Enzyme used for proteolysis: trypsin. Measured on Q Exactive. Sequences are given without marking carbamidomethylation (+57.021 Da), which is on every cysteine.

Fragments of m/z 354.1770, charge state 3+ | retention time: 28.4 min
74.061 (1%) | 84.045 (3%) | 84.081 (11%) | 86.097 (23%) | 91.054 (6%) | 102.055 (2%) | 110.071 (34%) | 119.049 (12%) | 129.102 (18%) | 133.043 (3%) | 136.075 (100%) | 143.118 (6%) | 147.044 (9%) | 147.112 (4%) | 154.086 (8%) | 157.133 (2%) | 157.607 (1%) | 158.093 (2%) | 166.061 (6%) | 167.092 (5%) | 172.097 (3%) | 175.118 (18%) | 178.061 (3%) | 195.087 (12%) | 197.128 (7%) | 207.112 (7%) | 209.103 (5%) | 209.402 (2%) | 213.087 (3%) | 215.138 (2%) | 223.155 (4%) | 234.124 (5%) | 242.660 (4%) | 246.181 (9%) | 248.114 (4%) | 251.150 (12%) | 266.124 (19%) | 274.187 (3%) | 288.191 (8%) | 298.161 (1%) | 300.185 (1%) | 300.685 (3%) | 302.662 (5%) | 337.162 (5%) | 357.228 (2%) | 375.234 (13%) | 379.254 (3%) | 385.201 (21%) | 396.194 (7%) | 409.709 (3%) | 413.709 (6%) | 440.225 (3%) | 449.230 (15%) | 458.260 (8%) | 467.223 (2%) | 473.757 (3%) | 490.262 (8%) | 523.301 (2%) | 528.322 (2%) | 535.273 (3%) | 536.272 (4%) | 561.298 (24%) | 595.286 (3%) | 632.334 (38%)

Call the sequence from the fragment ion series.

Precursor record: m/z 354.1770 | charge 3+ | neutral mass 1059.509 Da.

y series, read from the C-terminus, beginning at water plus a proton (19.018):
y1 175.118: +156.100 = R
y2 274.187: +99.069 = V
y3 375.234: +101.047 = T
y4 490.262: +115.028 = D
y5 561.298: +71.036 = A
y6 632.334: +71.036 = A
Delta mass, final y ion to intact peptide (MH+): 428.18 = a stretch of undetermined residues

What the steps support is <gap 428.18>AADTVR; they leave the rest open.

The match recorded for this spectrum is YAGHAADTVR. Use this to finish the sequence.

The gap of 428.18 is YAGH, calculated 428.181.
The whole peptide comes to 1059.510 Da, against 1059.509 measured.

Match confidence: high, 99%
Annotated peaks: 175.118 -> y1 | 274.187 -> y2 | 375.234 -> y3 | 490.262 -> y4 | 561.298 -> y5 | 632.334 -> y6 | 385.201 -> y7++ | 413.709 -> y8++ | 449.230 -> y9++ | 158.093 -> y1-NH3 | 357.228 -> y3-H2O | 440.225 -> y9-H2O++ | 207.112 -> a2 | 167.092 -> int(GH-CO) | 195.087 -> int(GH) | 209.103 -> int(HA) | 266.124 -> int(AGH) | 337.162 -> int(AGHA) | 74.061 -> immonium T | 110.071 -> immonium H | 136.075 -> immonium Y